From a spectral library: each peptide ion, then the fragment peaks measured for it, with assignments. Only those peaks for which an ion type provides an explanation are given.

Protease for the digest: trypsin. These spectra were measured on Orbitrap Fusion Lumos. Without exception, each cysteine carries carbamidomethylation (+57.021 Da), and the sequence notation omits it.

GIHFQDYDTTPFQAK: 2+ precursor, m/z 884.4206
(101.071,8) "immonium Q"
(110.071,72) "immonium H"
(120.081,12) "immonium F"
(129.102,14) "y(1)-H2O"
(130.086,9) "y(1)-NH3"
(147.113,14) "y(1)"
(217.133,15) "internal PF-CO"
(218.150,18) "y(2)"
(245.127,15) "internal PF"
(257.139,20) "internal HF-CO"
(276.134,10) "internal FQ"
(285.134,24) "internal HF"
(290.161,60) "b(3)-H2O"
(308.171,100) "b(3)"
(328.198,13) "y(3)-H2O"
(329.181,22) "y(3)-NH3"
(346.209,17) "y(3)"
(373.185,43) "internal PFQ"
(413.192,9) "internal HFQ"
(427.246,13) "a(4)"
(444.223,15) "internal PFQA"
(455.239,20) "b(4)"
(493.275,10) "y(4)"
(528.220,13) "internal HFQD"
(573.303,10) "y(5)-NH3"
(583.296,12) "b(5)"
(590.328,94) "y(5)"
(691.383,10) "y(6)"
(698.324,17) "b(6)"
(792.425,12) "y(7)"
(861.392,11) "b(7)"
(907.443,6) "y(8)"
(976.417,16) "b(8)"
(1059.447,10) "b(9)-H2O"
(1077.459,7) "b(9)"
(1160.495,21) "b(10)-H2O"
(1178.511,21) "b(10)"
(1185.542,13) "y(10)"
(1296.577,15) "y(11)-NH3"
(1313.598,12) "y(11)"
(1460.661,19) "y(12)"
(1597.720,18) "y(13)"
ID confidence: 99%